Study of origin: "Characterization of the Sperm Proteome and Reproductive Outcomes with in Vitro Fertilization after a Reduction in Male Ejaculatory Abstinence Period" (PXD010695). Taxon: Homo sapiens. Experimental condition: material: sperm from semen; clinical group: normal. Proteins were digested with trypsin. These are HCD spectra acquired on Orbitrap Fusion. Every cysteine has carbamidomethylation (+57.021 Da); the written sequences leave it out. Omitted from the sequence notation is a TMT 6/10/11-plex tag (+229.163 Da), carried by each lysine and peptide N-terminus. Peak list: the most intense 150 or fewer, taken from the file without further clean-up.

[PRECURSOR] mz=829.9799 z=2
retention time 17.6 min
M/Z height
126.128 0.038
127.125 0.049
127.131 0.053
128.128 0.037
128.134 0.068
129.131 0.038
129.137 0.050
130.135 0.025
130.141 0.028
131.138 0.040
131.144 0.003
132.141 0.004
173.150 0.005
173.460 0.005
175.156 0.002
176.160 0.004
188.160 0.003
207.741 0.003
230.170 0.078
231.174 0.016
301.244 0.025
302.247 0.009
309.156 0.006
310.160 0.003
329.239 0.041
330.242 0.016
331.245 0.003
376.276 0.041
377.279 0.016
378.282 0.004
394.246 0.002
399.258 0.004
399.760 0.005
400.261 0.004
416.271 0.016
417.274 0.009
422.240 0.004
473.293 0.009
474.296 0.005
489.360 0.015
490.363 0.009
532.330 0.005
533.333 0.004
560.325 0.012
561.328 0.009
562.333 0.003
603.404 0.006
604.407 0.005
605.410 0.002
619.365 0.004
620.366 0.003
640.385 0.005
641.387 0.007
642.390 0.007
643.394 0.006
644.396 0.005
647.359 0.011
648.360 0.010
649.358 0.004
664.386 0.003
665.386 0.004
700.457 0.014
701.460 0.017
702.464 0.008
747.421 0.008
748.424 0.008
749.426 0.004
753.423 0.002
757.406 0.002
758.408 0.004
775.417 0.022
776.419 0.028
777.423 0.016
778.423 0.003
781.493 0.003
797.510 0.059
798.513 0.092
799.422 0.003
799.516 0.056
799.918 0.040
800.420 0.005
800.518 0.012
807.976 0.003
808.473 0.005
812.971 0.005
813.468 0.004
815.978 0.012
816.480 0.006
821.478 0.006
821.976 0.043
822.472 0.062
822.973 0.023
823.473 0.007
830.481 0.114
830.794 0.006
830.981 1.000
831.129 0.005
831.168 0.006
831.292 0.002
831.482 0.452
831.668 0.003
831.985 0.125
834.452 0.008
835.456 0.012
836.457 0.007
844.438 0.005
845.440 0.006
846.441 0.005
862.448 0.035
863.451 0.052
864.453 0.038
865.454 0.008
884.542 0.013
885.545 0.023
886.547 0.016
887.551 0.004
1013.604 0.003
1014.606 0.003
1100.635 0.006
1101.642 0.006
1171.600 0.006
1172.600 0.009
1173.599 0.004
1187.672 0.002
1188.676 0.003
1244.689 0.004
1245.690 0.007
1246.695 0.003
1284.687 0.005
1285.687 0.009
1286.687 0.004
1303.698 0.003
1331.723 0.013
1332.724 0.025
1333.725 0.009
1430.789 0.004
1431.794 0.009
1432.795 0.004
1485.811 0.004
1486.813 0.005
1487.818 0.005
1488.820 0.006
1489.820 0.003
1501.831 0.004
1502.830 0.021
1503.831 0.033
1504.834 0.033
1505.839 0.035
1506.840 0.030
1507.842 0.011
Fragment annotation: 376.28 [y1+] | 489.36 [y2+] | 603.40 [y3+] | 700.46 [y4+] | 797.51 [y5+] | 884.54 [y6+] | 329.24 [b1+] | 416.27 [b2+] | 473.29 [b3+] | 560.33 [b4+] | 647.36 [b5+] | 775.42 [b6+] | 862.45 [b7+] | 757.41 [b6-H2O+] | 844.44 [b7-H2O+] | 301.24 [a1+] | 532.33 [a4+] | 619.37 [a5+] | 747.42 [a6+] | 834.45 [a7+] | 309.16 [internal PPN] | 422.24 [internal PPNL] | 230.17 [intact tag] | 126.13 [tag reporter] | 127.13 [tag reporter] | 127.13 [tag reporter] | 128.13 [tag reporter] | 128.13 [tag reporter] | 129.13 [tag reporter] | 129.14 [tag reporter] | 130.14 [tag reporter] | 130.14 [tag reporter] | 131.14 [tag reporter] | 131.14 [tag reporter] | 132.14 [tag reporter isotope] | 231.17 [intact tag isotope] | 302.25 [a1+ isotope] | 310.16 [internal PPN isotope] | 330.24 [b1+ isotope] | 331.25 [b1+ 2nd isotope] | 377.28 [y1+ isotope] | 378.28 [y1+ 2nd isotope] | 417.27 [b2+ isotope] | 474.30 [b3+ isotope] | 490.36 [y2+ isotope] | 561.33 [b4+ isotope] | 562.33 [b4+ 2nd isotope]
Call: VSGSSQSPPNLK
How sure: very high
Modified residues: only the fixed ones
Formula: C66[13C]8H125N17[15N]2O23
Calculated monoisotopic mass: 1657.9405 Da
Backbone bonds with an ion: 11 of 11
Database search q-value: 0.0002
Species: Homo sapiens
Residues the ladder does not order: none